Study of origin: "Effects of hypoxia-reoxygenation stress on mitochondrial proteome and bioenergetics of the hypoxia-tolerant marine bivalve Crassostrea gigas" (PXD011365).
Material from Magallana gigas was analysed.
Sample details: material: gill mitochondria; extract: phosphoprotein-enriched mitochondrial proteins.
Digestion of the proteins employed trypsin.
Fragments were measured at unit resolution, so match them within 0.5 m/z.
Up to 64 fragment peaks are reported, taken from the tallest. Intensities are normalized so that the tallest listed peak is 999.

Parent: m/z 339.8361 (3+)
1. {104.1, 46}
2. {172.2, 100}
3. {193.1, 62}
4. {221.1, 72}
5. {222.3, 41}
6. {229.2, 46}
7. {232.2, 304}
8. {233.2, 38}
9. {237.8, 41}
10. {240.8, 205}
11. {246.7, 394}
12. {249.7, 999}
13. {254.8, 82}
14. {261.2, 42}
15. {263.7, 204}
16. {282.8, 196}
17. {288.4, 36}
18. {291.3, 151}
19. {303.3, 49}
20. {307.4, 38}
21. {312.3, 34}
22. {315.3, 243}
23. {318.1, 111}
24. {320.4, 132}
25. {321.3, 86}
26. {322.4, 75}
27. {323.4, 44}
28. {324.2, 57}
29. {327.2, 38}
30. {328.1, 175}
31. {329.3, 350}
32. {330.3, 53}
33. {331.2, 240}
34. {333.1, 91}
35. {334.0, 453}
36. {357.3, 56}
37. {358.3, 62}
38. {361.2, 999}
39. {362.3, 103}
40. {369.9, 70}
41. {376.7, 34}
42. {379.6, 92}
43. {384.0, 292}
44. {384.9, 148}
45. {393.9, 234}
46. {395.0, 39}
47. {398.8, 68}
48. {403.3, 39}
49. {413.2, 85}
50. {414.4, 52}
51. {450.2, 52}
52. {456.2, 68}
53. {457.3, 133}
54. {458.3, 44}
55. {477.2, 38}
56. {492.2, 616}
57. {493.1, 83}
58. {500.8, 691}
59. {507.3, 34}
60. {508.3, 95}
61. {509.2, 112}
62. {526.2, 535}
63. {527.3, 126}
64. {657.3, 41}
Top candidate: QHFIMEGR, high
Calculated mass: 1016.4862 Da
Mass error: +0.3 ppm
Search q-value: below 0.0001
Observed mass: 1016.486 Da
Residues the ladder does not order: Q1-H2, G7-R8
Peak assignments:
m/z 361.2: y3
m/z 492.2: y4
m/z 526.2: b4
m/z 334.0: prec-H2O^3+
m/z 246.7: y4^2+
m/z 329.3: b5^2+
m/z 232.2: y2
m/z 393.9: b6^2+
m/z 263.7: b4^2+
m/z 527.3: b4 M+1
m/z 362.3: y3 M+1
m/z 508.3: b4-H2O
m/z 413.2: b3
m/z 493.1: y4 M+1
m/z 254.8: b4-H2O^2+
m/z 303.3: y5^2+
m/z 104.1: imm(M)
m/z 657.3: b5
m/z 376.7: y6^2+